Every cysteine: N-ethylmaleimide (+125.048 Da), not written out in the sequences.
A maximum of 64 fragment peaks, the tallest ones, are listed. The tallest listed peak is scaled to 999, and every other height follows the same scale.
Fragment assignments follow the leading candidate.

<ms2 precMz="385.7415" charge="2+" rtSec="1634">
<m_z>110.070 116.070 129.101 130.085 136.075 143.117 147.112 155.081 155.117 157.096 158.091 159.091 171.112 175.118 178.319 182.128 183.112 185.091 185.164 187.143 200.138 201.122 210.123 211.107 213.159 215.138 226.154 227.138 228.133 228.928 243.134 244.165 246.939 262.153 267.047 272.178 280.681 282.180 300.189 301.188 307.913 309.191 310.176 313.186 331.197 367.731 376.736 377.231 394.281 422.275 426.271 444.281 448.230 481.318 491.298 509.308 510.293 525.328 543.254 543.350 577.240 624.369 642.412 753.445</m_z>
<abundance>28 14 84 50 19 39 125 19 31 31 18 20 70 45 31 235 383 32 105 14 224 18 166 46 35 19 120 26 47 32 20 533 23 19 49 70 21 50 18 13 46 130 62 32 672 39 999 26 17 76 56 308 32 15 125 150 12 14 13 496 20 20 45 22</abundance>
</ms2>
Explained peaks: 147.112 -> y1 +K, 244.165 -> y2 +P, 331.197 -> y3 +S, 444.281 -> y4 +I, 543.350 -> y5 +V, 272.178 -> y5^2, 642.412 -> y6 +V, 228.133 -> b2 +QV, 624.369 -> b6, 129.101 -> y1-H2O, 130.085 -> y1-NH3, 226.154 -> y2-H2O, 227.138 -> y2-NH3, 313.186 -> y3-H2O, 426.271 -> y4-H2O, 210.123 -> b2-H2O, 211.107 -> b2-NH3, 309.191 -> b3-H2O, 310.176 -> b3-NH3, 422.275 -> b4-H2O, 509.308 -> b5-H2O, 510.293 -> b5-NH3, 200.138 -> a2, 376.736 -> parent-H2O^2, 377.231 -> parent-NH3^2, 157.096 -> internal-SP-CO, 183.112 -> internal-IS-H2O, 185.091 -> internal-SP, 185.164 -> internal-VI-CO, 201.122 -> internal-IS, 213.159 -> internal-VI, 282.180 -> internal-VIS-H2O, 300.189 -> internal-VIS
Interpretation: QVVISPK
How sure: near certain, 99%
Could also be: -
Molecular formula: C35H63N9O10 | Monoisotopic mass: 769.4698 Da | Intensity explained: 82% | Backbone bonds with an ion: 6 of 6 | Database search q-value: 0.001

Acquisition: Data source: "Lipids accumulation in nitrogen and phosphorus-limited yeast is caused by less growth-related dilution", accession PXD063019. The study covers Yarrowia lipolytica and Rhodotorula toruloides. Sample conditions: strain: IFO0880; material: cells; method: label-free data-dependent acquisition, Orbitrap Fusion Lumos. Proteolytic enzyme: trypsin. Fragmentation mode: HCD.